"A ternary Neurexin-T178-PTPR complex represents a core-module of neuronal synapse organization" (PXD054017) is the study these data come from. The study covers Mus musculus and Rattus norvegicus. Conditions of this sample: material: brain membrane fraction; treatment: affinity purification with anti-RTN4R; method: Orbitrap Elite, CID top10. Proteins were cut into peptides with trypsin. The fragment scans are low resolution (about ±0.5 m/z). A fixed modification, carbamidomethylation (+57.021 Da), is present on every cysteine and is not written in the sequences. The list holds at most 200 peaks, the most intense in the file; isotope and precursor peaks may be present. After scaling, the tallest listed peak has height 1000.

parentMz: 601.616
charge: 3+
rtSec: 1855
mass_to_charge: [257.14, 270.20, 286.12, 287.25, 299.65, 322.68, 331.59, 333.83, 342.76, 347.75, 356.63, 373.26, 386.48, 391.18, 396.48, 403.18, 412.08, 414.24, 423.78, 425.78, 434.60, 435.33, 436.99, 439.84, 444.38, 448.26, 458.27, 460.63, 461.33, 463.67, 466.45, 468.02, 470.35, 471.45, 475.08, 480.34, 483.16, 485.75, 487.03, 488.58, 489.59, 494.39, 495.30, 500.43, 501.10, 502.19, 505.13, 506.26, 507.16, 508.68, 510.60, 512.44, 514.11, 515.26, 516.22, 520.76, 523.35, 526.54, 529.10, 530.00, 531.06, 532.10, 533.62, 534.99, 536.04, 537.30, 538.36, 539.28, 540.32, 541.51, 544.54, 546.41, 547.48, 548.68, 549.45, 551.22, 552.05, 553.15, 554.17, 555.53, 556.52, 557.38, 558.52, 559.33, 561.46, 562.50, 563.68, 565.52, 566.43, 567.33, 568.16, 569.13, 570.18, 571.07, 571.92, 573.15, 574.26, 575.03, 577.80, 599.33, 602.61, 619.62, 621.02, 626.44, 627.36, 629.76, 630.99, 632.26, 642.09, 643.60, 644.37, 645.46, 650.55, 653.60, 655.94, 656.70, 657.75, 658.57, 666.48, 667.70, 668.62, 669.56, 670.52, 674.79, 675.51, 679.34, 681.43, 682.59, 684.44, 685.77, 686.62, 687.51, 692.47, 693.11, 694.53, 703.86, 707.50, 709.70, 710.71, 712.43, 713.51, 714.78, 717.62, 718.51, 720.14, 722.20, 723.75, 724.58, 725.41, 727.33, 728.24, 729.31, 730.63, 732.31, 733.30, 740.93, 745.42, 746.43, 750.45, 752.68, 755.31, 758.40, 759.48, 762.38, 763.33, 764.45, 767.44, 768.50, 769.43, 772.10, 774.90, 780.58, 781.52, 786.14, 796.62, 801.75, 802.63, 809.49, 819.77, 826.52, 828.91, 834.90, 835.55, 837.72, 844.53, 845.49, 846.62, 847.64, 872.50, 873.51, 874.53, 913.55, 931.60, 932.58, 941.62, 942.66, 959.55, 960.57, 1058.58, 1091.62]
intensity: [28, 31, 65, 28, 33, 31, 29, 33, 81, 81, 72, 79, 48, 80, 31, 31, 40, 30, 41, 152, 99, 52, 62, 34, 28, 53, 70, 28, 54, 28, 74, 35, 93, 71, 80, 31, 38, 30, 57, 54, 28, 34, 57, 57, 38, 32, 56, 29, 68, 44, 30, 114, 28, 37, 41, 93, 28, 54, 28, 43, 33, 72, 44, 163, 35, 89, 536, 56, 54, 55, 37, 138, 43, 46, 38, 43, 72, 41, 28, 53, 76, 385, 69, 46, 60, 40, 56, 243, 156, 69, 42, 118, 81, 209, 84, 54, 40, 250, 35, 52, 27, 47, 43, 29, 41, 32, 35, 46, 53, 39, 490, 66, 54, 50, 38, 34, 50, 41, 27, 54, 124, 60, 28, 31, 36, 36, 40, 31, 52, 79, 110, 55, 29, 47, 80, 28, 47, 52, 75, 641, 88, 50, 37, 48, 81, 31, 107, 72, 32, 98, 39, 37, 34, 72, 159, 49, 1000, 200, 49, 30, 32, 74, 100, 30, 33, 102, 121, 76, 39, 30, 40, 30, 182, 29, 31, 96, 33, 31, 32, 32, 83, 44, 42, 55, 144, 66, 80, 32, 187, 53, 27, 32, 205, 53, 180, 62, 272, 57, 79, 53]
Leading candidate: (fo)-TRPESICSVTSSGHEK
Match probability: 0.85
Monoisotopic mass: 1801.8265 Da
Explained intensity: 32%
Backbone bonds with an ion: 11 of 15
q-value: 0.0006
Protein's organism: Mus musculus
Residues the ladder does not order: T1-R2, P3-E4, G13-H14, E15-K16
Annotated peaks: y4 at 470.35; b4 at 512.44; y10(2+) at 546.41; y5 at 557.38; y5 M+1 at 558.52; b5 at 599.33; y6 at 644.37; y6 M+1 at 645.46; b6-H2O at 694.53; b6 at 712.43; b6 M+1 at 713.51; y7 at 745.42; y7 M+1 at 746.43; y14(2+) at 759.48; b14(2+) at 764.45; y8 at 844.53; y8 M+1 at 845.49; b7 at 872.50; b7 M+1 at 873.51; y9 at 931.60; y9 M+1 at 932.58; b8 at 959.55; b8 M+1 at 960.57; b9 at 1058.58; y10 at 1091.62